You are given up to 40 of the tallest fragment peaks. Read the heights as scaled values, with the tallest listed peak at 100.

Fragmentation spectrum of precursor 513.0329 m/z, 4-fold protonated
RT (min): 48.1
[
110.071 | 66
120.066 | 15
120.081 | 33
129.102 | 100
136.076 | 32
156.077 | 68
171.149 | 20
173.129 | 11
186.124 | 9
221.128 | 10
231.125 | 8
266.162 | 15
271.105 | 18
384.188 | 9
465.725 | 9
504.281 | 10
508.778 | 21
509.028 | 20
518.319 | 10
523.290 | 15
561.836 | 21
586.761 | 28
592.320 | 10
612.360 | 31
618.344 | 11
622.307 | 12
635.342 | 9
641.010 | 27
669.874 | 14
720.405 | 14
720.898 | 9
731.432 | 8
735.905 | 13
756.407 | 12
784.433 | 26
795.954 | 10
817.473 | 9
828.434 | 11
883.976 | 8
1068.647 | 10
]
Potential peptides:
1. KHKSETDTSLIRGLVLDH, 99%
Elemental formula: C88H149N27O29; Calculated monoisotopic mass: 2048.1015 Da; Error: +0.5 ppm; Matched intensity: 44%; Protein: T-complex protein 1 subunit zeta (CCT6A, P40227); Protein positions: 197-214; Order not fixed by the main ion series: S4-T6, L10-V15
Ion assignments: 156.077 (y1) | 271.105 (y2) | 384.188 (y3) | 518.319 (y9^2) | 561.836 (y10^2) | 612.360 (y11^2) | 669.874 (y12^2) | 828.434 (y15^2) | 641.010 (y17^3) | 266.162 (b2) | 883.976 (y16-NH3^2) | 592.320 (b5-H2O) | 508.778 (precursor-NH3^4) | 110.071 (immonium H) | 509.028 (precursor-NH3^4 13C)

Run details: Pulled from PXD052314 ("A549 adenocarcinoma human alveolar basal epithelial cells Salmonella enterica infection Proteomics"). Organisms in this study: Escherichia coli and Homo sapiens. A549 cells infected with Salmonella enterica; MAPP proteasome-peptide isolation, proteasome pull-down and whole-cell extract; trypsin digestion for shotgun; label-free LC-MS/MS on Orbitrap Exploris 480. The sample: strain: A549; material: cells. The analysis was done without digesting the sample with a protease. Spectra from Orbitrap Exploris 480, fragmentation method HCD.